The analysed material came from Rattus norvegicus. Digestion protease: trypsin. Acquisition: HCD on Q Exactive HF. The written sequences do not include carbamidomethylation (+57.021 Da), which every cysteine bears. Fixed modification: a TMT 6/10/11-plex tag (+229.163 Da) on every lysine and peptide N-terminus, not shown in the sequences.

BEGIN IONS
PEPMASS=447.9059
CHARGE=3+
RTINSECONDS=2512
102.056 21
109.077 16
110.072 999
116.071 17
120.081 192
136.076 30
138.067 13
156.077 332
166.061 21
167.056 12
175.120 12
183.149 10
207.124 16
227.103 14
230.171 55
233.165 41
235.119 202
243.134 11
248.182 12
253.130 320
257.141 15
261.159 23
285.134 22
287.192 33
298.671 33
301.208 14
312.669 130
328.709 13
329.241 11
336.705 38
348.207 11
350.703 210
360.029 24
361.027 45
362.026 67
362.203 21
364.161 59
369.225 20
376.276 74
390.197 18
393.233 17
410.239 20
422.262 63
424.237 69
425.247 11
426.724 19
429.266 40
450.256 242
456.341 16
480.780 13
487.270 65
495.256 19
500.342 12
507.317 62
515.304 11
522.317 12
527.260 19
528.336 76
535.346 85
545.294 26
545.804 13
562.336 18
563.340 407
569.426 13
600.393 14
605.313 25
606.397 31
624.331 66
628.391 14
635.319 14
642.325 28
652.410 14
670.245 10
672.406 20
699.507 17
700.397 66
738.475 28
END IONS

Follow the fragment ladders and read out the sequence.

Neutral precursor mass: 1340.696 Da, from m/z 447.9059 at charge 3+.

y series, reading in from the C-terminus, initial value water plus a proton (19.018):
y1 156.077: +137.059 = H
y2 253.130: +97.053 = P
y4 495.256: +242.126 = a gap that may be E + L/I (this step gives no order)
y5 642.325: +147.069 = F
Delta (MH+ - last y): 699.38 = a stretch that the mass alone does not identify

b ladder, read from the N-terminal end, beginning with a proton (1.007):
b1 287.192: +286.185 = G with the terminal +229.16
b2 450.256: +163.064 = Y
b3 563.340: +113.084 = L/I
b4 700.397: +137.057 = H

So far the sequence reads GYLHF{242.126}PH, with masses in place of the unread parts. Each L may be isoleucine.

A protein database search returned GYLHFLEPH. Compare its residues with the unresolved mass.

LE weighs 242.127, for the gap of 242.126.
Peptide mass: 1340.708 Da (calculated).

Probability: 90%
What each peak is: 110.072: H immonium, 563.340: b3, 156.077: y1, 253.130: y2, 450.256: b2, 350.703: b4^2, 235.119: y2-H2O, 120.081: F immonium, 535.346: a3, 424.237: b5^2, 700.397: b4, 422.262: a2, 364.161: y3-H2O, 230.171: tag ion, 233.165: int(FL-CO), 287.192: b1, 136.076: Y immonium, 642.325: y5, 261.159: int(FL), 285.134: int(HF), 102.056: E immonium, 672.406: a4, 495.256: y4, 527.260: int(HFLE), 390.197: y6^2, 257.141: int(HF-CO), 227.103: int(EP), 480.780: b6^2, 138.067: y1-H2O, 243.134: int(LE)